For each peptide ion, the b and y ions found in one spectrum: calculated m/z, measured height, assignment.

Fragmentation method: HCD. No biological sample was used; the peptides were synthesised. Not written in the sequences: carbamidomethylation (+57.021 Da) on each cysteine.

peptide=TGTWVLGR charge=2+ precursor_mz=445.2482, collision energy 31
[159.0764,250] b2
[175.1190,160] y1
[232.1404,210] y2
[315.6897,40] y5(2+)
[345.2245,579] y3
[444.2929,999] y4
[630.3722,689] y5
[731.4199,170] y6
[788.4413,140] y7

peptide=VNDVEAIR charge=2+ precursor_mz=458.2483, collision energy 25
[175.1190,80] y1
[214.1186,340] b2
[288.2030,40] y2
[329.1456,360] b3
[359.2401,220] y3
[408.7141,60] y7(2+)
[428.2140,40] b4
[488.2827,879] y4
[587.3511,380] y5
[702.3781,999] y6
[816.4210,509] y7

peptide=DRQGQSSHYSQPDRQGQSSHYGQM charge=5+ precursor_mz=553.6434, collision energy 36
[150.0583,999] y1
[200.6006,20] b3(2+)
[229.1113,60] b4(2+)
[272.1353,110] b2
[293.1406,50] b5(2+)
[336.6566,20] b6(2+)
[400.1939,80] b3
[448.7021,649] b8(2+)
[457.2154,140] b4
[496.2150,10] b13(3+)
[530.2338,390] b9(2+)
[548.2487,70] b14(3+)
[573.7498,410] b10(2+)
[585.2739,120] b5
[590.9349,30] b15(3+)
[609.9421,180] b16(3+)
[637.7791,210] b11(2+)
[652.6283,110] b17(3+)
[672.3060,150] b6
[681.6390,110] b18(3+)
[686.3054,70] b12(2+)
[710.6497,230] b19(3+)
[722.2927,20] y6
[743.8189,40] b13(2+)
[745.8257,20] y13(2+)
[756.3359,170] b20(3+)
[759.3380,220] b7
[829.6975,60] b22(3+)
[896.3969,70] b8
[1021.9548,20] b18(2+)
[1065.4708,90] b19(2+)

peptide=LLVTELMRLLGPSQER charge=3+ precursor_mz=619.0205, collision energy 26
[227.1754,260] b2
[308.6561,40] y5(2+)
[326.2438,40] b3
[337.1668,20] y6(2+)
[478.7835,70] b8(2+)
[528.3015,20] y9(2+)
[535.3256,20] b9(2+)
[593.8217,60] y10(2+)
[616.3049,60] y5
[650.3637,120] y11(2+)
[673.3264,160] y6
[714.8850,160] y12(2+)
[765.4089,579] y13(2+)
[786.4105,20] y7
[814.9431,999] y14(2+)
[871.4851,110] y15(2+)
[956.5598,20] b8
[1069.6438,40] b9

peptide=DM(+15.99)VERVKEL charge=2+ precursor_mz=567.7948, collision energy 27
[132.1019,70] y1
[261.1445,120] y2
[263.0696,380] b2
[362.1380,100] b3
[389.2395,120] y3
[436.7636,60] y7(2+)
[437.7262,170] b7(2+)
[491.1806,50] b4
[502.2475,999] b8(2+)
[510.2813,240] y8(2+)
[644.4090,150] y5
[647.2817,80] b5
[746.3502,250] b6
[773.4516,260] y6
[872.5200,470] y7
[874.4451,549] b7
[1003.4877,40] b8

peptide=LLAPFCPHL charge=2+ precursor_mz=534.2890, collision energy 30
[132.1019,30] y1
[227.1754,929] b2
[269.1608,100] y2
[298.2125,180] b3
[366.2136,380] y3
[385.6863,989] y6(2+)
[421.2049,450] y7(2+)
[526.2442,160] y4
[673.3126,230] y5
[770.3654,999] y6
[841.4025,749] y7
[954.4866,70] y8

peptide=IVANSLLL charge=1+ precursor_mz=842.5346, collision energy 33
[213.1598,589] b2
[245.1860,160] y2
[284.1969,280] b3
[398.2398,280] b4
[485.2718,999] b5
[598.3559,529] b6
[711.4399,100] b7

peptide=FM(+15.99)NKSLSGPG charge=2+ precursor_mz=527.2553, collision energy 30
[173.0921,999] y2
[230.1135,420] y3
[295.1111,150] b2
[317.1456,100] y4
[409.1540,30] b3
[430.2296,10] y5
[441.2129,20] b8(2+)
[453.7211,60] y9(2+)
[489.7393,30] b9(2+)
[517.2617,30] y6
[537.2490,40] b4
[624.2810,40] b5
[645.3566,60] y7
[737.3651,90] b6
[759.3995,320] y8
[824.3971,110] b7
[881.4186,210] b8
[906.4349,70] y9

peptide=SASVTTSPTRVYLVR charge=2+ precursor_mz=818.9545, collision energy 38
[159.0764,430] b2
[175.1190,999] y1
[246.1084,679] b3
[274.1874,70] y2
[345.1768,60] b4
[387.2714,50] y3
[446.2245,70] b5
[494.7565,10] b10(2+)
[502.3060,80] y8(2+)
[545.8220,110] y9(2+)
[550.3348,90] y4
[596.3458,70] y10(2+)
[646.8697,50] y11(2+)
[649.4032,90] y5
[696.4039,40] y12(2+)
[739.9199,60] y13(2+)
[775.4385,50] y14(2+)
[1003.6047,50] y8
[1087.5742,30] b11
[1090.6367,40] y9
[1191.6844,30] y10
[1292.7321,30] y11
[1363.7216,70] b13
[1391.8005,20] y12
[1462.7900,120] b14

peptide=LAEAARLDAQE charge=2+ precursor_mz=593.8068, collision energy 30
[148.0604,330] y1
[185.1284,999] b2
[276.1190,100] y2
[314.1711,330] b3
[347.1561,80] y3
[456.2453,130] b5
[612.3464,280] b6
[725.4304,120] b7
[731.3682,100] y6
[802.4053,340] y7
[840.4574,370] b8
[873.4424,539] y8
[911.4945,559] b9
[1002.4850,929] y9
[1039.5531,290] b10
[1073.5222,310] y10

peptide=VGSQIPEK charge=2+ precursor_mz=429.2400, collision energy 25
[147.1128,50] y1
[157.0972,200] b2
[244.1292,30] b3
[276.1554,30] y2
[351.1951,50] y6(2+)
[372.1878,40] b4
[373.2082,509] y3
[485.2718,60] b5
[486.2922,130] y4
[614.3508,60] y5
[701.3828,380] y6
[711.3672,10] b7
[758.4043,999] y7